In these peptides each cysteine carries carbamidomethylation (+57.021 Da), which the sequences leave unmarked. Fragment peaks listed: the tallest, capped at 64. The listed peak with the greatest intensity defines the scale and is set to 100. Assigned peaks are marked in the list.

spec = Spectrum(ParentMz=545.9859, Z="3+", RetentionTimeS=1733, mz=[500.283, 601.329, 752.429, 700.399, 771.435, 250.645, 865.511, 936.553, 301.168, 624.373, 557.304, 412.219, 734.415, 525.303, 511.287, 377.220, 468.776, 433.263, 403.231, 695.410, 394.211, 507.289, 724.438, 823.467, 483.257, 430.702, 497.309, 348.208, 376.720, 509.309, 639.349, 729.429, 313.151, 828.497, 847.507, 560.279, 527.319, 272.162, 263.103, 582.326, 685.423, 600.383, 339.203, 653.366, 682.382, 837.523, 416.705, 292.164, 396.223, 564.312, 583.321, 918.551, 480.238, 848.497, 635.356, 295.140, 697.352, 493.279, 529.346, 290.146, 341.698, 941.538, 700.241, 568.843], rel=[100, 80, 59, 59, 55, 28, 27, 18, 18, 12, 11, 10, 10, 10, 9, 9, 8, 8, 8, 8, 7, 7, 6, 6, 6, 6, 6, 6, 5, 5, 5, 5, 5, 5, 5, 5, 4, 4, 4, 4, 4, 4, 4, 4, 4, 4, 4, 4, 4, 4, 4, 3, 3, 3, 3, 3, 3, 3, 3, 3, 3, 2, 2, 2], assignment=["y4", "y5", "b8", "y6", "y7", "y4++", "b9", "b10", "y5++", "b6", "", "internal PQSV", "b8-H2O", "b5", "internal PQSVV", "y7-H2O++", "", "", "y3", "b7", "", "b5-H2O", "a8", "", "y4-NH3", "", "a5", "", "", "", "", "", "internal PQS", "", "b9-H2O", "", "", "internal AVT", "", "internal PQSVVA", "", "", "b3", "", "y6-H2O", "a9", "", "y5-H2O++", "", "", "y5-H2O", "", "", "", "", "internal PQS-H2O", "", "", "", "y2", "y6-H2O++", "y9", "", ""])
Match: LPQSVVAGIAVTPLDR (confidence 95%)
Elemental formula: C73H126N20O22
Calculated monoisotopic mass: 1634.9356 Da
Share of listed intensity explained: 81%
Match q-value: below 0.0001
Precursor neutral mass: 1634.936 Da
Residues the ladder does not order: L1-Q3, S4-V5, D15-R16

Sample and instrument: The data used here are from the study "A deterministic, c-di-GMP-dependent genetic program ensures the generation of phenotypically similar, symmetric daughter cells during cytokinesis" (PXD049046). Sample species: Myxococcus xanthus. Sample details: material: cells; treatment: biotin 100 µM and cephalexin 35 µg/ml; time: 4 h; medium: 1% CTT liquid medium; extract: streptavidin enrichment of biotinylated proteins, on-bead tryptic digest. Peptides were produced with trypsin as the protease. Spectra were recorded on Orbitrap Exploris 480 using HCD fragmentation.